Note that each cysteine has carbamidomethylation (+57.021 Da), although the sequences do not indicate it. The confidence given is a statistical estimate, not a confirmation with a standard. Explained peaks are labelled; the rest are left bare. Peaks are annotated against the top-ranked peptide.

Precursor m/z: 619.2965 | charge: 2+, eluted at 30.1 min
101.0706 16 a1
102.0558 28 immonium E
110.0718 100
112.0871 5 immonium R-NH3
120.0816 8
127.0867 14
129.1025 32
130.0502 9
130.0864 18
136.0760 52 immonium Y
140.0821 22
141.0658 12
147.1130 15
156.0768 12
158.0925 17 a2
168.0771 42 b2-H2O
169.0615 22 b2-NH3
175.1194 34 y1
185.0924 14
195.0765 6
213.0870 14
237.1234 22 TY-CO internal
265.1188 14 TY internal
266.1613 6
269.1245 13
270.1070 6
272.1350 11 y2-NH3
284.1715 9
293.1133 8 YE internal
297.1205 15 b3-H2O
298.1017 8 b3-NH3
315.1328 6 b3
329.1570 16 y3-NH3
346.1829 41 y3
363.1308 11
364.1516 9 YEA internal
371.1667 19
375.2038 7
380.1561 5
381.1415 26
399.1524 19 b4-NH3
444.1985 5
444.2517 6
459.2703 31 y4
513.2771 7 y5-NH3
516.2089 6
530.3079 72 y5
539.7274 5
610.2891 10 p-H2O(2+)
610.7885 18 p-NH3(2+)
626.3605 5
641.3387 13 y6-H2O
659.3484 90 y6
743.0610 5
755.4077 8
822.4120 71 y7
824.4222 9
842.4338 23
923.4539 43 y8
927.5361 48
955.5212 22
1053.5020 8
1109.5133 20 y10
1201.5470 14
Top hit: QGETYEALGNR - 0.99
PTMs: none; Formula: C51H80N16O20; Precursor mass error: +4.0 ppm; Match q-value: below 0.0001; Measured neutral mass: 1236.578 Da; Residues the ladder does not order: G2-E3, G9-N10

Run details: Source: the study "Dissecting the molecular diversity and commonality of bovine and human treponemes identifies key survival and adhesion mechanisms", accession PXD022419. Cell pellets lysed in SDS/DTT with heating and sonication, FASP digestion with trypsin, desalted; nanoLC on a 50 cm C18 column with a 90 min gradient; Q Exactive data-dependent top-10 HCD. Digest: trypsin. Instrument: Q Exactive.